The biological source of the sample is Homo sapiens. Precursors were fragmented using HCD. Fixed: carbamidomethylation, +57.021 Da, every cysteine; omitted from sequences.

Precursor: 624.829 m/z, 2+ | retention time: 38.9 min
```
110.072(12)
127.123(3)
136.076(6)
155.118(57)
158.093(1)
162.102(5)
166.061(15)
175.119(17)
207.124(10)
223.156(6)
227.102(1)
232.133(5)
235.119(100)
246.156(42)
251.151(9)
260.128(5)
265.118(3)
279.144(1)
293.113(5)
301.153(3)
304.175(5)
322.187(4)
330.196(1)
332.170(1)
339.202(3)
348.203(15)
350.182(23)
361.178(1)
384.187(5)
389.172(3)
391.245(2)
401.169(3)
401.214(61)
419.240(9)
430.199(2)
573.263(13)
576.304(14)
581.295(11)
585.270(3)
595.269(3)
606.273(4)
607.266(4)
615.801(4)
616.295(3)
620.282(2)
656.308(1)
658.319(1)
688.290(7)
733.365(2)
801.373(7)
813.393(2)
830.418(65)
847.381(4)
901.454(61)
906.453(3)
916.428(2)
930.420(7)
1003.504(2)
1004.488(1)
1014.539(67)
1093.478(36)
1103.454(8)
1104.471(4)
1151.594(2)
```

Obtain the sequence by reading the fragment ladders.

Precursor (2+) at m/z 624.829: neutral mass 1247.643 Da.

We read the y series from the C-terminus, starting from water plus a proton (19.018):
y1 175.119: +156.101 = R
y2 246.156: +71.037 = A
y3 361.178: +115.022 = D
y5 620.282: +259.104 = tentatively C(+57.02) + V, or M + Q, order unknown
y6 733.365: +113.083 = L/I
y7 830.418: +97.053 = P
y8 901.454: +71.036 = A
y9 1014.539: +113.085 = L/I
y10 1151.594: +137.055 = H
Gap from the last y ion to MH+: 97.06 = P

b series from the N-terminal end, starting value H+ (1.007):
b2 235.119: +234.112 = tentatively A + Y, or F + S, or H + P, order unknown
b3 348.203: +113.084 = L/I
b4 419.240: +71.037 = A
b? 1003.504: +584.264 = a gap (residues unknown)
Delta (MH+ - H2O - last b): 227.14 = tentatively A + R, or L/I + N, or Q + V, order unknown

Together the steps give PHLAPL{259.104}DAR, with each open stretch written as its mass. Any L could be I.

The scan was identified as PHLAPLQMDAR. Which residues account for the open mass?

- QM: calculated 259.099, observed 259.104
Whole peptide: calculated 1247.644 Da, measured 1247.643.

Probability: 99%
Fragment annotation: y1 175.119, y2 246.156, y3 361.178, y5 620.282, y6 733.365, y7 830.418, y8 901.454, y9 1014.539, y10 1151.594, y10(2+) 576.304, b2 235.119, b3 348.203, b4 419.240, b9 1003.504, y1-NH3 158.093, y7-NH3 813.393, b3-H2O 330.196, a2 207.124, a4 391.245, HL-CO internal 223.156, HL internal 251.151, HLA internal 322.187, PLQ internal 339.202, PLQMD internal 585.270, PLQMDA internal 656.308, immonium H 110.072